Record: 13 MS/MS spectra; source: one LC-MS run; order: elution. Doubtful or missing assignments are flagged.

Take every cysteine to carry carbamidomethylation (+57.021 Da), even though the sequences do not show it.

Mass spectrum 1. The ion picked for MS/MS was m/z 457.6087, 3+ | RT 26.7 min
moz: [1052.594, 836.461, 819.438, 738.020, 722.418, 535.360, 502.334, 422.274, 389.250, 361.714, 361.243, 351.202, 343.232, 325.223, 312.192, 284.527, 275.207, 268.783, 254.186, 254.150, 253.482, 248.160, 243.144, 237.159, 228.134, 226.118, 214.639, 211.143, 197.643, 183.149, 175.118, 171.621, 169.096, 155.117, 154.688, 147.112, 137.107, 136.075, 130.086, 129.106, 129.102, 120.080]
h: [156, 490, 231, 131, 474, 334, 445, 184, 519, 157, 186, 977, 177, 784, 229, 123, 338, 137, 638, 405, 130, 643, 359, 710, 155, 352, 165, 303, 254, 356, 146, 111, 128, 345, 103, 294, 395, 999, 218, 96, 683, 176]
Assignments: y1 +K at 147.112, y2 +K at 275.207, y3 +N at 389.250, y4 +I at 502.334, y6 +GY at 722.418, y6++ at 361.714, y7 +N at 836.461, b2 +(+26)-VK at 254.186, b3 +A at 325.223, b4 +P at 422.274, b5 +I at 535.360, y1-H2O at 129.102, y1-NH3 at 130.086, y7-NH3 at 819.438, b2-NH3 at 237.159, int. AP at 169.096, int. PI-CO at 183.149, int. PI at 211.143, int. IN at 228.134, int. NK at 243.144, Y immonium at 136.075
Leading candidate: (+26)-VKAPINGYINKK - good

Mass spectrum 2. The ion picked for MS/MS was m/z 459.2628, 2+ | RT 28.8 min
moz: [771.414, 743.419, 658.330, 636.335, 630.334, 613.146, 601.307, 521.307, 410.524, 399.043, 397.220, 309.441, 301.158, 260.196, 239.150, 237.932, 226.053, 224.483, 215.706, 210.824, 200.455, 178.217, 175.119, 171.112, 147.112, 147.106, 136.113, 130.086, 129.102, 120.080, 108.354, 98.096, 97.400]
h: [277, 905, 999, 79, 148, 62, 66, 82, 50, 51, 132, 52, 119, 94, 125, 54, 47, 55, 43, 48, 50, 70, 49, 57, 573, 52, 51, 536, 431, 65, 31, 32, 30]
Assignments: y1 +K at 147.112, y2 +I at 260.196, y5 +FGG at 521.307, y6 +D at 636.335, b3 +(+26)-VRD at 397.220, b5 +FG at 601.307, b5++ at 301.158, b6 +G at 658.330, b7 +I at 771.414, y1-H2O at 129.102, y1-NH3 at 130.086, a1 at 98.096, a6 at 630.334, a7 at 743.419, int. GI at 171.112, F immonium at 120.080
Leading candidate: (+26)-VRDFGGIK - good

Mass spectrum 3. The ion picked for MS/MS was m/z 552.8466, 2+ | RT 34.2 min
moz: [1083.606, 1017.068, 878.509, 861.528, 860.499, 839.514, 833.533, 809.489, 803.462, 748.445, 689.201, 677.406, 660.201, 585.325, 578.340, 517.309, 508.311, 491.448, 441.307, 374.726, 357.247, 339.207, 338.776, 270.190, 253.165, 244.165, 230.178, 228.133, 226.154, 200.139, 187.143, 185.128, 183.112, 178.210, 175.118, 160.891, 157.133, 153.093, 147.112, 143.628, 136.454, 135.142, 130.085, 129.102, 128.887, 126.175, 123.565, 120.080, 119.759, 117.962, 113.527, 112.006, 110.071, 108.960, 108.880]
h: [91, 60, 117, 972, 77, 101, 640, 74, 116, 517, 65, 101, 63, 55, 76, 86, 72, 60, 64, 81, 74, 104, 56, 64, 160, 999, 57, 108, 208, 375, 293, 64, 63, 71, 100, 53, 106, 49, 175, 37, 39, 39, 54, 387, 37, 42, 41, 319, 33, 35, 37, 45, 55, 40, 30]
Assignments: no ion series assigned
Leading candidate: unidentified

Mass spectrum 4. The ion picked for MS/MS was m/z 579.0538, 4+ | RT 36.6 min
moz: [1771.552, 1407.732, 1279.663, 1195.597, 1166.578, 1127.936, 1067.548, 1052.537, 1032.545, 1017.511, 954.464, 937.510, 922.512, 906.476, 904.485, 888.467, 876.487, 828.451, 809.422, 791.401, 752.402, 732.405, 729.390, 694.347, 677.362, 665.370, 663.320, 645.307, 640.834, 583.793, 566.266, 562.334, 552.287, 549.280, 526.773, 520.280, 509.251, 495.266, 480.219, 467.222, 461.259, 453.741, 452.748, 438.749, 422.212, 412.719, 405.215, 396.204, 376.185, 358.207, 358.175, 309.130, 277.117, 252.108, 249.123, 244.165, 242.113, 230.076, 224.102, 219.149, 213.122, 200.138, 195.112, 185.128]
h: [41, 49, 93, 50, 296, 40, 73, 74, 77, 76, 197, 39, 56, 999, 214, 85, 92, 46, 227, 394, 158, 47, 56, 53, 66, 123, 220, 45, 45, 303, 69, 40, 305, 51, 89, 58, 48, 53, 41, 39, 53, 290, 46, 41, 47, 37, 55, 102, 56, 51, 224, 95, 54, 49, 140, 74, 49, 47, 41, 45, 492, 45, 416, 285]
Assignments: y2 +PK at 244.165, y3 +N at 358.207, y4 +H at 495.266, y5 +G at 552.287, y6 +I at 665.370, y7 +S at 752.402, y8 +G at 809.422, y8++ at 405.215, y9 +P at 906.476, y9++ at 453.741, b2 +(+26)-VS at 213.122, b3 +Y at 376.185, b7++ at 412.719, b8 +I at 937.510, b9 +D at 1052.537, b9++ at 526.773, b10 +N at 1166.578, b10++ at 583.793, b11 +I at 1279.663, b12 +Q at 1407.732, y9-H2O at 888.467, y10-NH3 at 1017.511, b2-H2O at 195.112, b3-H2O at 358.175, a2 at 185.128, int. PGS-H2O at 224.102, int. DN at 230.076, int. PGS at 242.113, int. HN at 252.108, int. GHN at 309.130, int. IGHN at 422.212, int. THID at 467.222, int. HIDN at 480.219, int. PITHI at 562.334, int. PITHID at 677.362
Leading candidate: (+26)-VSYPITHIDNIQPGSIGHNPK - good

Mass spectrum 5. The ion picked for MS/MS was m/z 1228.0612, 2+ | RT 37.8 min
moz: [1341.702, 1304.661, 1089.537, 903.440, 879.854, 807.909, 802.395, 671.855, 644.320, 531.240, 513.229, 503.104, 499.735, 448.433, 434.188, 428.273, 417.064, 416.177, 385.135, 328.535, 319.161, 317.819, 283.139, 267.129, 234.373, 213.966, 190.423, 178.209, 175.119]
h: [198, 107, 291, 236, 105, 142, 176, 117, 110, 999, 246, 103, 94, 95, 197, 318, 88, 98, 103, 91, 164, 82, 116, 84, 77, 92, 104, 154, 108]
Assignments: y3 +GDK at 319.161, y4 +N(deam) at 434.188, y5 +P at 531.240, y6 +L at 644.320, y8 +GT at 802.395, y9 +T at 903.440, y11 +SV at 1089.537, y4-H2O at 416.177, y5-H2O at 513.229, int. PGQ at 283.139, int. PN(deam)GD at 385.135
Leading candidate: YNM(ox)SPGQGTEATISVTGTLPN(deam)GDK - tentative; YNMSP(ox)GQGTEATISVTGTLPN(deam)GDK - speculative
Same sequence; the site is what is uncertain.

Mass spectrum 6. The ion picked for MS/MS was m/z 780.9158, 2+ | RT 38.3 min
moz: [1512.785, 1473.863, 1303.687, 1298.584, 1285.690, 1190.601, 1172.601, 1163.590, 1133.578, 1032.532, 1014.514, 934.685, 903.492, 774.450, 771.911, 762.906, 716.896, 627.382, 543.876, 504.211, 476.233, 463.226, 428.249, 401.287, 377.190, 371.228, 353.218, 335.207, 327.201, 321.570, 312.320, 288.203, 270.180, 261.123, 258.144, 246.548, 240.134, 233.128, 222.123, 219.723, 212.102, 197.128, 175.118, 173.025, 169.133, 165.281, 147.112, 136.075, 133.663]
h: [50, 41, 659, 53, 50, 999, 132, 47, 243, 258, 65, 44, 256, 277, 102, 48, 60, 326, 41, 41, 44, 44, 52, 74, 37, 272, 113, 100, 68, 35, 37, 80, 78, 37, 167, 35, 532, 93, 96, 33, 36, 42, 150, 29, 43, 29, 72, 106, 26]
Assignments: y1 +R at 175.118, y2 +L at 288.203, y3 +I at 401.287, y5 +PE at 627.382, y6 +F at 774.450, y7 +E at 903.492, y8 +Q(deam) at 1032.532, y9 +T at 1133.578, y10 +G at 1190.601, y11 +L at 1303.687, b2 +EK at 258.144, b3 +L at 371.228, b4 +G at 428.249, y8-H2O at 1014.514, y10-H2O at 1172.601, b2-H2O at 240.134, b3-H2O at 353.218, precursor-H2O++ at 771.911
Leading candidate: EKLGTQ(deam)EFPEILR - firm

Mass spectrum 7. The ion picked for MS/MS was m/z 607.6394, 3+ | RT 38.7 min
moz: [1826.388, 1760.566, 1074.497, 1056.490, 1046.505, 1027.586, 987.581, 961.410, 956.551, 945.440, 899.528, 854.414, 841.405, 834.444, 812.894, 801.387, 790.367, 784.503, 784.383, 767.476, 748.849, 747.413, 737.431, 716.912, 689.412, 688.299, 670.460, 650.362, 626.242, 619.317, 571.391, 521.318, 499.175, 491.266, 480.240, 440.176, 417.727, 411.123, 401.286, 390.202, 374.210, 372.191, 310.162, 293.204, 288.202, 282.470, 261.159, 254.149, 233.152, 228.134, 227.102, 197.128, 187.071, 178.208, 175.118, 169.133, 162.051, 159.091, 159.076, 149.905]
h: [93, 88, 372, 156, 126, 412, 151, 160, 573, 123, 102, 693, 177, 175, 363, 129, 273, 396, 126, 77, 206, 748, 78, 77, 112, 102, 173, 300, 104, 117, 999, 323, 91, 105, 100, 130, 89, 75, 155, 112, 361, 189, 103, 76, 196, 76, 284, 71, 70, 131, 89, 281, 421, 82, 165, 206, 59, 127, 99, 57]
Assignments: y4 at 521.318, y4++ at 261.159, y5 +E at 650.362, y6 +P at 747.413, y6++ at 374.210, y7 +S at 834.444, y7++ at 417.727, y12++ at 784.383, y13++ +G at 812.894, y14++ +G at 841.405, b2 +(+26)-IG at 197.128, b3 +G at 254.149, b7 at 801.387, b9 +WS at 1074.497, b9-H2O at 1056.490, a2 at 169.133, a9 at 1046.505, W immonium at 159.091
Leading candidate: (+26)-IGGFERDWSPEAFRK - tentative

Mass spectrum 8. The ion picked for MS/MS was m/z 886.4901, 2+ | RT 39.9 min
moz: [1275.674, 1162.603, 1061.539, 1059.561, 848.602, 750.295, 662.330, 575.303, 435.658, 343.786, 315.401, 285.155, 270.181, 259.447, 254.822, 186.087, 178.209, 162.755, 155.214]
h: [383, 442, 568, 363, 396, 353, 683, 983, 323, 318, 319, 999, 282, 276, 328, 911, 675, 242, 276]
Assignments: y5 at 575.303, y6 +S at 662.330, y10 at 1061.539, y11 +T at 1162.603, y12 +L at 1275.674, b2 +GQ at 186.087, b3 +V at 285.155
Leading candidate: GQVVLLTNTLASPTTEK - good

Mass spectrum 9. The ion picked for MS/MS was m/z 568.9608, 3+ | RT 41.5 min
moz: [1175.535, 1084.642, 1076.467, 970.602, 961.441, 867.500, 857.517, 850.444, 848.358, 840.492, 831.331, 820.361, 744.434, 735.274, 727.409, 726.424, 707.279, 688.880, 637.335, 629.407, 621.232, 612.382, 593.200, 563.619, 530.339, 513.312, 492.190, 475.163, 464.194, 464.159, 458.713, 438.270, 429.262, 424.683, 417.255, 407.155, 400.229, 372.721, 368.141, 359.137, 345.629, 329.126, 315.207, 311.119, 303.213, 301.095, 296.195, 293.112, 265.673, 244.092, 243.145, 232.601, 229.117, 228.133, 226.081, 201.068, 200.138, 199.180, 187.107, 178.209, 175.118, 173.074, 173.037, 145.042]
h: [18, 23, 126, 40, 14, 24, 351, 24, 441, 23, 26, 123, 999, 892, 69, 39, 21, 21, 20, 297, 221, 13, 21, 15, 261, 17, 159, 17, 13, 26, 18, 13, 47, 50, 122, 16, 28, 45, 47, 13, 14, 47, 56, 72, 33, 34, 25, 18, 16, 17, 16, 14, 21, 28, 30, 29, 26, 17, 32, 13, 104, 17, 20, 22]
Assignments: no ion series assigned
Leading candidate: no confident match

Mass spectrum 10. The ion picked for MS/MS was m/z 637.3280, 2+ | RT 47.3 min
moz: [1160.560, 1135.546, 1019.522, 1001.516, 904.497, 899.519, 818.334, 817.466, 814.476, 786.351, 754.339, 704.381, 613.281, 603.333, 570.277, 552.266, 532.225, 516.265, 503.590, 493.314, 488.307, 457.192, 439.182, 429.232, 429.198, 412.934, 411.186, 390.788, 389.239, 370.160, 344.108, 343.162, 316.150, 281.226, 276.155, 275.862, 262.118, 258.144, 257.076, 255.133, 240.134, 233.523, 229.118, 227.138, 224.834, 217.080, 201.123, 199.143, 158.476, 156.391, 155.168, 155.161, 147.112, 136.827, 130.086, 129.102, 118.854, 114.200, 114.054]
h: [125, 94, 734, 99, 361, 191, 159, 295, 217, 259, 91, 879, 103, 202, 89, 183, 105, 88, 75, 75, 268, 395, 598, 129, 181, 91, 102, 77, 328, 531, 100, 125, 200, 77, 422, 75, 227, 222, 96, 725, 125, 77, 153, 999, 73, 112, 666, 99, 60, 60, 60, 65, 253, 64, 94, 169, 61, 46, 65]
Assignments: y1 +K at 147.112, y2 +E at 276.155, y3 +I at 389.239, y4 +V at 488.307, y5 +D at 603.333, y6 +T at 704.381, y7 +I at 817.466, y8 +S at 904.497, y9 +D at 1019.522, b2 +(+26)-LD at 255.133, b3 +D at 370.160, b4 +S at 457.192, b5 +I at 570.277, b7 +TD at 786.351, y1-H2O at 129.102, y1-NH3 at 130.086, y2-H2O at 258.144, y9-H2O at 1001.516, b4-H2O at 439.182, b5-H2O at 552.266, a2 at 227.138, a4 at 429.198, int. SI at 201.123, int. TD at 217.080, int. DSI at 316.150, int. ITDV at 429.232
Leading candidate: (+26)-LDDSITDVIEK - good

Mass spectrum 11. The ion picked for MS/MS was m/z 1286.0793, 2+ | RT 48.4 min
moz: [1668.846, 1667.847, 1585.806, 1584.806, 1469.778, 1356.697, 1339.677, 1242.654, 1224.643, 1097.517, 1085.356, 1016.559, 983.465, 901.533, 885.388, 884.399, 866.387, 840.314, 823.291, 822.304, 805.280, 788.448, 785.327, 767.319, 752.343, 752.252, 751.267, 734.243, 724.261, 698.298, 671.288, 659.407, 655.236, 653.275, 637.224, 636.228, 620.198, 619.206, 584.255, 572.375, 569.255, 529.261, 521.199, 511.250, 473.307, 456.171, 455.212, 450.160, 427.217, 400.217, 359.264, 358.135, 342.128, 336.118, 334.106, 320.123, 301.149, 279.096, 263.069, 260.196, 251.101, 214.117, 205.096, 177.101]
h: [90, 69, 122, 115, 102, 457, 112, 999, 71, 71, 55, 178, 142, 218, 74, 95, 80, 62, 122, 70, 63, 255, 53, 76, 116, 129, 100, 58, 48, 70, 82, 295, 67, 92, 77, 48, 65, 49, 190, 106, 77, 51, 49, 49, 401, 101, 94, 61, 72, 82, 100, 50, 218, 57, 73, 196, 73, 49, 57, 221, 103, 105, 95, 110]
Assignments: y2 +LK at 260.196, y3 +V at 359.264, y4 +N at 473.307, y5 +V at 572.375, y6 +S at 659.407, y7 +E at 788.448, y8 +I at 901.533, y9 +D at 1016.559, y11 +PE at 1242.654, y12 +N at 1356.697, y13 +I at 1469.778, y14 +D at 1584.806, b2 +GF at 205.096, b3 +D at 320.123, b6 +YGN(deam) at 655.236, b8 +NA at 840.314, y11-H2O at 1224.643, y12-NH3 at 1339.677, y15-CH4SO at 1667.847, b6-H2O at 637.224, b7-H2O at 751.267, b7-NH3 at 752.252, b8-H2O at 822.304, b8-NH3 at 823.291, b10-NH3 at 1085.356, a2 at 177.101, int. VN at 214.117, int. DY-CO at 251.101, int. M(ox)D at 263.069, int. DY at 279.096, int. SVN at 301.149, int. AM(ox)D at 334.106, int. DYG at 336.118, int. PED at 342.128, int. GN(deam)NA at 358.135, int. SVNV at 400.217, int. YGN(deam)N at 450.160, int. PEDI at 455.212, int. NPED at 456.171, int. PEDIE at 584.255, int. PEDIES at 671.288, y14 isotope at 1585.806, y15-CH4SO isotope at 1668.846
Leading candidate: GFDYGN(deam)NAM(ox)DINPEDIESVNVLK - good

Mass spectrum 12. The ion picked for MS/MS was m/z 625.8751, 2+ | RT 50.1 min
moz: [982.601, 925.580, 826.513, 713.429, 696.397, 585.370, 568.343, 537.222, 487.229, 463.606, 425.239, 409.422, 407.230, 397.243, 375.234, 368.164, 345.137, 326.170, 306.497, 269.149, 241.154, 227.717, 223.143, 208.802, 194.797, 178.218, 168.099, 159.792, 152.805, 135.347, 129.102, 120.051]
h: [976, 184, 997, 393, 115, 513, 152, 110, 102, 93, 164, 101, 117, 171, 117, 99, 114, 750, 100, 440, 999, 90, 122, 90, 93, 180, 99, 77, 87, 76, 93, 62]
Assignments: y3 +TVR at 375.234, y5 +PI at 585.370, y6 +Q at 713.429, y7 +I at 826.513, y8 +V at 925.580, y9 +G at 982.601, b2 +(+26)-EL at 269.149, b3 +G at 326.170, b4 +V at 425.239, y5-NH3 at 568.343, y6-NH3 at 696.397, b4-H2O at 407.230, a2 at 241.154, a4 at 397.243
Leading candidate: (+26)-ELGVIQPITVR - good

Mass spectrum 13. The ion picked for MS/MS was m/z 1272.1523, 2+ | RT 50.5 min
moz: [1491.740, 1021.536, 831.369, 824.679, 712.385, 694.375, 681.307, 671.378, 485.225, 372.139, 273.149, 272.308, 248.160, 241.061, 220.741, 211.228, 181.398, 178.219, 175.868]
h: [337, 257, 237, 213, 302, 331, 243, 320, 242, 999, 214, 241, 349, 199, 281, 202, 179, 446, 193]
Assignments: y2 +TK at 248.160, y5 +YFI at 671.378, b3 +(+26)-ESE at 372.139, b4 +L at 485.225, b6 +KV at 712.385, y19-NH3++ at 1021.536, b6-H2O at 694.375
Leading candidate: (+26)-ESELKVNQVGLSVSGGFDYFITK - tentative

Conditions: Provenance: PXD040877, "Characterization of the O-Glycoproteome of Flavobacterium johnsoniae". Source organism: Flavobacterium johnsoniae UW101. The study characterises the O-glycoproteome of the gliding Bacteroidota bacterium Flavobacterium johnsoniae, identifying glycosylation sites and the major glycan structure. Cells were fractionated into membrane (cell envelope), soluble and culture fluid fractions. Each fraction was separated by SDS-PAGE into 12 bands and analysed. Sample details: strain: UW101; extract: SDS-PAGE gel bands, trypsin digest. The digest was prepared with trypsin. Instrument for these spectra: Orbitrap Fusion Lumos.